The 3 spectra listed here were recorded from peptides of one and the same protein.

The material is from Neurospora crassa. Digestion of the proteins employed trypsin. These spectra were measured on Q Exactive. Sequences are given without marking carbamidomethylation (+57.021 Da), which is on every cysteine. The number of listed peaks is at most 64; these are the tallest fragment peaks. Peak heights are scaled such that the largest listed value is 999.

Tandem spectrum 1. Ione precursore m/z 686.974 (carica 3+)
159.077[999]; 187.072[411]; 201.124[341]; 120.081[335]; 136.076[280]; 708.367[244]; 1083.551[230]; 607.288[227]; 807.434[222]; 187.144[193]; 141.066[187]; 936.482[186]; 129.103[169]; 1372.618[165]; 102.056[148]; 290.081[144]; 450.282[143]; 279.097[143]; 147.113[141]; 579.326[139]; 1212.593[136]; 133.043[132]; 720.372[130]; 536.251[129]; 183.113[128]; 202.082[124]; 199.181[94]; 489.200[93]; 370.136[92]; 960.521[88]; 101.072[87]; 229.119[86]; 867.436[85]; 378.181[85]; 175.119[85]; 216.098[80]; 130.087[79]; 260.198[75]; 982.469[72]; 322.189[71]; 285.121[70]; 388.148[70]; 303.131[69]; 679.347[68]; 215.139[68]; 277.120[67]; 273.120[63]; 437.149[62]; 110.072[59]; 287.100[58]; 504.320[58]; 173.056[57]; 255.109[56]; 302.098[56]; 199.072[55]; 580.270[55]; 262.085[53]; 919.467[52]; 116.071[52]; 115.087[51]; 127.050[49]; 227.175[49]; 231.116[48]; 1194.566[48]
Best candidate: DADGNTLCEFEVEEFRK - almost certain, 99%
Fragment annotation: 102.056: Imm-E | 120.081: Imm-F | 129.103: y1-18 | 130.087: y1-17 | 133.043: Imm-C(cam) | 147.113: y1 | 159.077: a2 | 173.056: internal DG | 187.072: b2 | 187.144: internal TL-28 | 201.124: internal EV-28 | 215.139: internal TL | 216.098: internal NT | 229.119: internal EV | 255.109: internal GNT-18 | 262.085: internal CE-28 | 273.120: internal GNT | 277.120: internal EF | 287.100: internal DGN | 290.081: internal CE | 302.098: b3 | 388.148: internal DGNT | 437.149: internal CEF | 450.282: y3 | 579.326: y4 | 708.367: y5 | 807.434: y6 | 919.467: y7-17 | 936.482: y7 | 1083.551: y8 | 1194.566: y9-18 | 1212.593: y9 | 1372.618: y10

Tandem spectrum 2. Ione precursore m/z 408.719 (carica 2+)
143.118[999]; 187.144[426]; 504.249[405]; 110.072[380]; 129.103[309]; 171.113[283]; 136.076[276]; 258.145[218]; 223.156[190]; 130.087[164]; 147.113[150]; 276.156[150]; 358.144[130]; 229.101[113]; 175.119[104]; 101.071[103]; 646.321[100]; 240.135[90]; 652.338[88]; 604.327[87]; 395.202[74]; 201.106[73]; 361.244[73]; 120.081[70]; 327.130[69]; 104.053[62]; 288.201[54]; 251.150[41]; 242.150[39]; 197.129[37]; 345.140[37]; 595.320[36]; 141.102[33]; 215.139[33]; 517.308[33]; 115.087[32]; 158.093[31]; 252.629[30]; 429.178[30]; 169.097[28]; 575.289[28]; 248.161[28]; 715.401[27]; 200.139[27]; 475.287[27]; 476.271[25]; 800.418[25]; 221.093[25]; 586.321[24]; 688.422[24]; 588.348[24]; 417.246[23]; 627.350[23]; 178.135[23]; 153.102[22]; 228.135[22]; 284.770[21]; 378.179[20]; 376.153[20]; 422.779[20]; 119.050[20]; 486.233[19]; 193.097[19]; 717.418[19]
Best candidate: GIAAPMEK - almost certain, 99%
Fragment annotation: 104.053: Imm-M | 129.103: y1-18 | 130.087: y1-17 | 141.102: internal AP-28 | 143.118: a2 | 147.113: y1 | 153.102: b2-18 | 169.097: internal AP | 171.113: b2 | 201.106: internal PM-28 | 229.101: internal PM | 240.135: internal AAP | 242.150: b3 | 252.629: y4^2+ | 258.145: y2-18 | 276.156: y2 | 358.144: internal PME | 429.178: internal APME | 504.249: y4 | 575.289: y5 | 646.321: y6

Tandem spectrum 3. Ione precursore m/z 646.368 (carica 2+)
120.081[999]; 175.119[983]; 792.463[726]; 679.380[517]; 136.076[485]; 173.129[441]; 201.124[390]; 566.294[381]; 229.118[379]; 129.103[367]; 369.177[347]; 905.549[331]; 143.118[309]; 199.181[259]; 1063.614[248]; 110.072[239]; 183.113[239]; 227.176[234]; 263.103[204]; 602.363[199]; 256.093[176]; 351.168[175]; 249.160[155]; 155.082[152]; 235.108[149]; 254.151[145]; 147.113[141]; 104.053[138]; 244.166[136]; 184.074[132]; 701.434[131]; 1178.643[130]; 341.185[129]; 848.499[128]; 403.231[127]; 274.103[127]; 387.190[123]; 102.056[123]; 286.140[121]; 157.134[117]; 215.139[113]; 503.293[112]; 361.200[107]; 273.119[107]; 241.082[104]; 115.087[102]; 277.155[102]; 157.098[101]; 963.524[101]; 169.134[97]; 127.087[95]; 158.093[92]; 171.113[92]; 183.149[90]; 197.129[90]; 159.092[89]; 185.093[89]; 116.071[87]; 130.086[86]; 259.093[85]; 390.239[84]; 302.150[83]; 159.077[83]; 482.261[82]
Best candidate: LDGTILLYIDR - almost certain, 99%
Fragment annotation: 136.076: Imm-Y | 158.093: y1-17 | 159.077: internal GT | 175.119: y1 | 197.129: internal TI-18 | 199.181: internal IL-28 | 201.124: a2 | 215.139: internal TI | 227.176: internal IL | 229.118: b2 | 249.160: internal LY-28 | 256.093: internal DGT-18 | 273.119: y2-17 | 274.103: internal DGT | 277.155: internal LY | 286.140: b3 | 369.177: b4-18 | 387.190: b4 | 390.239: internal LLY | 403.231: y3 | 482.261: b5-18 | 566.294: y4 | 679.380: y5 | 792.463: y6 | 905.549: y7 | 1063.614: y9 | 1178.643: y10

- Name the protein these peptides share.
  3-isopropylmalate dehydratase (leu-2, Q7RZ87).

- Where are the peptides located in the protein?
  LDGTILLYIDR (25-35), GIAAPMEK (549-556), DADGNTLCEFEVEEFRK (692-708).

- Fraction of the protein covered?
  A total of 36 of 779 residues (5%).